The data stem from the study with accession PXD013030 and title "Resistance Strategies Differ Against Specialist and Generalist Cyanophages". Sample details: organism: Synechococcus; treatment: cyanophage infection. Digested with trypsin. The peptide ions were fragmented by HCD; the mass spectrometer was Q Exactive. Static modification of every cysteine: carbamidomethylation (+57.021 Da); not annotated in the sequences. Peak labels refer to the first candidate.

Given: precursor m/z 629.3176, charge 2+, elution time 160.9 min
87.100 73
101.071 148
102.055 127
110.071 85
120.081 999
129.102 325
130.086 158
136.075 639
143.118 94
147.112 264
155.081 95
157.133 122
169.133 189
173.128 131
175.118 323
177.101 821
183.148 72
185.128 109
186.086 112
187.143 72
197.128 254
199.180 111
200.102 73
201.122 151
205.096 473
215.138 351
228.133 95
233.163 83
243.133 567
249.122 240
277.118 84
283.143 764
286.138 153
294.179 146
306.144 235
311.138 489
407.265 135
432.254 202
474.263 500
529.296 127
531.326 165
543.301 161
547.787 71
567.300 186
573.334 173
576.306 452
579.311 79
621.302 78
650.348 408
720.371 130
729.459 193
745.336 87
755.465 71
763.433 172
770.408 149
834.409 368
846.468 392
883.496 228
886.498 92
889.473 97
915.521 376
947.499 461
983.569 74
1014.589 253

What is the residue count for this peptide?
10 residues long.

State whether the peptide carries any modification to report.
Yes. What should be reported: oxidation on M5.

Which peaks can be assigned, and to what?
175.12 -> y1 | 474.26 -> y4 | 573.33 -> y5 | 720.37 -> y6 | 834.41 -> y7 | 947.50 -> y8 | 547.79 -> y9^2 | 311.14 -> b2 | 770.41 -> y7-64 | 883.50 -> y8-64 | 621.30 -> b5-64 | 283.14 -> a2 | 102.06 -> immonium E | 120.08 -> immonium F | 136.08 -> immonium Y

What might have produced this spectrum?
YFLNM[Oxidation]VGLER [very high, 99%]

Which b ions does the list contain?
b2.